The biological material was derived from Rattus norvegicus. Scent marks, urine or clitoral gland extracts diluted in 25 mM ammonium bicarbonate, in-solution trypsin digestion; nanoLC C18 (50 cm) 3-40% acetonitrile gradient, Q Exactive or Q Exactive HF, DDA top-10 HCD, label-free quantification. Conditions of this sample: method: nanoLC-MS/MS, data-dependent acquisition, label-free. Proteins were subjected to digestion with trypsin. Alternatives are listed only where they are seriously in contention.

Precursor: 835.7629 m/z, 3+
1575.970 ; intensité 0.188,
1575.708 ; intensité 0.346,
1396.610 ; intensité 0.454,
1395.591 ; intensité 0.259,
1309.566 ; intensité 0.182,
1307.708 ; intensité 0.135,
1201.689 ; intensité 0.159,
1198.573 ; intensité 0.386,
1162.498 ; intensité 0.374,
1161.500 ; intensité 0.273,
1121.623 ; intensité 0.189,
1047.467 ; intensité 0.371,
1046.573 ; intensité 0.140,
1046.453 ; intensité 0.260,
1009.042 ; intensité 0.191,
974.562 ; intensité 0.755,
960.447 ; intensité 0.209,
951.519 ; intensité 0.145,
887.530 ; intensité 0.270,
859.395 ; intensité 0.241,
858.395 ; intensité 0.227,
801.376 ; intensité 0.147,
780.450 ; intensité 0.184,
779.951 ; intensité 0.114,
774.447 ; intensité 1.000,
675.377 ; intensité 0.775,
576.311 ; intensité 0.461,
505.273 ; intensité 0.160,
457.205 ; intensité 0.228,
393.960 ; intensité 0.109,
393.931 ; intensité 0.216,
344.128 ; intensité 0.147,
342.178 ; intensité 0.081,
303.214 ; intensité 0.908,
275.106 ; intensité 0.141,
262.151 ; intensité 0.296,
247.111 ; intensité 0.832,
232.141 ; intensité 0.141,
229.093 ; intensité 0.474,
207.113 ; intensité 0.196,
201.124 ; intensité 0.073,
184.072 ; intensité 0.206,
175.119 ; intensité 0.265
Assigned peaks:
175.119 → y1
303.214 → y2
505.273 → y4
576.311 → y5
675.377 → y6
774.447 → y7
887.530 → y8
974.562 → y9
1121.623 → y10
1307.708 → y11
229.093 → b2
342.178 → b3
457.205 → b4
1198.573 → b11
201.124 → int SI
Peptide call: [+57.0215]-GNLDVDKLNGDWFSIVVASDKR (fair, 70%)
Measured neutral mass: 2504.267 Da